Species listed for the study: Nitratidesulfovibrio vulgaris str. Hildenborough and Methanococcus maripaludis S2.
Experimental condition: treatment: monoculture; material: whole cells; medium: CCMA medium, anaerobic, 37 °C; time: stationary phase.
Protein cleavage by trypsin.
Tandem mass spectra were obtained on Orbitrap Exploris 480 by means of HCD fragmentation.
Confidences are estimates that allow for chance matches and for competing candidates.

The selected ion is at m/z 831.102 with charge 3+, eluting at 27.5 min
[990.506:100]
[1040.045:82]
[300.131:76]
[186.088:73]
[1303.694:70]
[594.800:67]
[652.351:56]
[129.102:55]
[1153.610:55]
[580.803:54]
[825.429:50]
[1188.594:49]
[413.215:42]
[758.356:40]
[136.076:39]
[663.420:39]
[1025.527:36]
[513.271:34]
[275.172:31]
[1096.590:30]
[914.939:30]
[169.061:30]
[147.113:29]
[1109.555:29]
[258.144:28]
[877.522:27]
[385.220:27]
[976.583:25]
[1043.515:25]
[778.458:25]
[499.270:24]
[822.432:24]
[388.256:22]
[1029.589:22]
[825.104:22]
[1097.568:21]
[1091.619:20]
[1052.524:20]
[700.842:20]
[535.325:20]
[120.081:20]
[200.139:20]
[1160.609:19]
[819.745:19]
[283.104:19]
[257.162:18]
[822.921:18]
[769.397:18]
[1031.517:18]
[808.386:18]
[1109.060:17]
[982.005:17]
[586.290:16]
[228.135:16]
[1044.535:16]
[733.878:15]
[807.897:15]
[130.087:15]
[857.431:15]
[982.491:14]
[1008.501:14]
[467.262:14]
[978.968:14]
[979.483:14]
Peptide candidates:
1) GQNLVGYRHYPDDVVDKFIQK - 99%
Modified residues: none; Calculated mass: 2490.2656 Da; Explained intensity: 84%; Backbone bonds with an ion: 15 of 20; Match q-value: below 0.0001; Precursor neutral mass: 2490.284 Da
Fragment assignments: 120.081 is imm(F); 129.102 is y1-H2O; 130.087 is y1-NH3; 136.076 is imm(Y); 147.113 is y1; 169.061 is b2-NH3; 186.088 is b2; 200.139 is internal NL-CO; 228.135 is internal NL; 257.162 is y2-H2O; 258.144 is y2-NH3; 275.172 is y2; 283.104 is b3-NH3; 300.131 is b3; 385.220 is a4; 388.256 is y3; 413.215 is b4; 513.271 is b9 2+; 535.325 is y4; 586.290 is b10-NH3 2+; 594.800 is b10 2+; 652.351 is y11 2+; 663.420 is y5; 700.842 is b12 2+; 733.878 is y12 2+; 758.356 is b13 2+; 778.458 is y6; 807.897 is b14 2+; 825.104 is precursor-H2O 3+; 825.429 is precursor-NH3 3+; 857.431 is b15 2+; 877.522 is y7; 914.939 is b16 2+; 976.583 is y8; 982.005 is y16-NH3 2+; 990.506 is y16 2+; 1008.501 is b9-NH3; 1025.527 is b9; 1031.517 is y17-NH3 2+; 1040.045 is y17 2+; 1043.515 is b18-H2O 2+; 1052.524 is b18 2+; 1091.619 is y9; 1096.590 is y18 2+; 1109.060 is b19 2+; 1109.555 is b19 2+ isotope; 1153.610 is y19 2+; 1188.594 is b10; 1303.694 is y11